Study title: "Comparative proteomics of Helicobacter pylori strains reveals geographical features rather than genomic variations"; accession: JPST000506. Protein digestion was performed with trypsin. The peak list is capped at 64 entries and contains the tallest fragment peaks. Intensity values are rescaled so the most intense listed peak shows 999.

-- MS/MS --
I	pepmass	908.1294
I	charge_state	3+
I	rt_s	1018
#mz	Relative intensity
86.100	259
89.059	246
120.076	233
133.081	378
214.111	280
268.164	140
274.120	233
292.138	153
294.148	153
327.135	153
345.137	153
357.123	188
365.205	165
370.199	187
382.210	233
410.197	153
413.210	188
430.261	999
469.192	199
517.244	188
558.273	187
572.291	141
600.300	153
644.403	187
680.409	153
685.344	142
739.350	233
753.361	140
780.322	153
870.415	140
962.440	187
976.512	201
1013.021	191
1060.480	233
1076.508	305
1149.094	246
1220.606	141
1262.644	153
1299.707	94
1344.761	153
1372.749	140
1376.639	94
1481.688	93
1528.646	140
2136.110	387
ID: GGVNVC(+57.02)LASMLTGYHIEFETIPSVK [good]
Molecular formula: C121H192N30O37S2; Calculated monoisotopic mass: 2721.3506 Da; Precursor mass error: +5.8 ppm; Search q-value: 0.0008; Taxon: Helicobacter pylori; Precursor neutral mass: 2721.366 Da; Order taken from the database: G1-V3, N4-C6, L7-A8, S9-Y14, H15-E19, T20-I21, P22-K25
Assigned peaks: [(430.261, "y4"), (644.403, "y6"), (1299.707, "y11"), (976.512, "y17(2+)"), (2136.110, "y19"), (214.111, "b3"), (410.197, "b5-NH3"), (753.361, "b8-H2O")]